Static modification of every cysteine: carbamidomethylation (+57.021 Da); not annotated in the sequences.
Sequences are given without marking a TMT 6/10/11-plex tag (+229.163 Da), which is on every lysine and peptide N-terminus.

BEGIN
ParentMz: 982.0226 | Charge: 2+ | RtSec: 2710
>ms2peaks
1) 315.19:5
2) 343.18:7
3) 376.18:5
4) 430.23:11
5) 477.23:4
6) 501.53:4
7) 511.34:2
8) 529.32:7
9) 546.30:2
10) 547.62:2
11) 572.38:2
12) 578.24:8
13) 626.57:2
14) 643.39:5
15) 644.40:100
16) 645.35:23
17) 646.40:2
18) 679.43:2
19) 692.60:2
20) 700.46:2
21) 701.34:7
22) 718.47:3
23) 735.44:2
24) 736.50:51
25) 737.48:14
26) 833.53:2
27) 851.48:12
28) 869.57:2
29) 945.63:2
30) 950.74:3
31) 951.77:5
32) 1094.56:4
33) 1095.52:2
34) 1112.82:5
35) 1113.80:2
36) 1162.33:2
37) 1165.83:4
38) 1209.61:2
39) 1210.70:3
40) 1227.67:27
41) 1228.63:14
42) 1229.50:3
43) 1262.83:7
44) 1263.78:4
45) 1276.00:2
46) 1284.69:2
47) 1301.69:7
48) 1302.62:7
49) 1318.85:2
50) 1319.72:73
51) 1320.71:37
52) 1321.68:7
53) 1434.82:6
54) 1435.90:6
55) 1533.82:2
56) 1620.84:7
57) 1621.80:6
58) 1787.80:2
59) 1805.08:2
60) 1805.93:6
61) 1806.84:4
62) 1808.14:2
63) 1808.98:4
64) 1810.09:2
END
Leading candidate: ISVDGPANEDGTTTK
Certainty: 99%
PTMs: only the fixed ones
Theoretical neutral mass: 1962.0311 Da
Precursor mass error: -0.3 ppm
Matched intensity: 85%
Bonds covered: 12 of 14
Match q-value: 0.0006
From protein: rRNA 2'-O-methyltransferase fibrillarin (PECAL_6P11810, A0A8J2T0A1)
Species: Pelagomonas calceolata
Order not shown by the fragments: P6-A7, N8-E9
What each peak is: y1 +K (376.18), y2 +T (477.23), y3 +T (578.24), y4 +T (679.43), y5 +G (736.50), y6 +D (851.48), y10 (1262.83), y11 +G (1319.72), y12 +D (1434.82), y13 +V (1533.82), y14 +S (1620.84), b1 +I (343.18), b2 +S (430.23), b3 +V (529.32), b4 +D (644.40), b5 +G (701.34), b7 +PA (869.57), b9 +NE (1112.82), b10 +D (1227.67), b11 +G (1284.69), y5-H2O (718.47), y11-H2O (1301.69), b3-H2O (511.34), b10-H2O (1209.61), b10-NH3 (1210.70), a1 (315.19), a3 (501.53), b4 isotope (645.35), y5 isotope (737.48), b9 isotope (1113.80), b10 isotope (1228.63), y10 isotope (1263.78), y11 isotope (1320.71), y12 isotope (1435.90), y14 isotope (1621.80)

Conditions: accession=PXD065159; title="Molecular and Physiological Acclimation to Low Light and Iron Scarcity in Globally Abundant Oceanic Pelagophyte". The sample originates from Pelagomonas calceolata. Sample conditions: strain: CCMP1756; material: cells; medium: Aquil synthetic seawater; mixed conditions: iron replete, deplete and resupply at high and low light, day and night, plus pooled reference; fraction: 4. The enzyme used for digestion was trypsin. Instrument: LTQ Orbitrap Velos (fragmentation by CID). Fragment masses are of low resolution, good to about 0.5 m/z.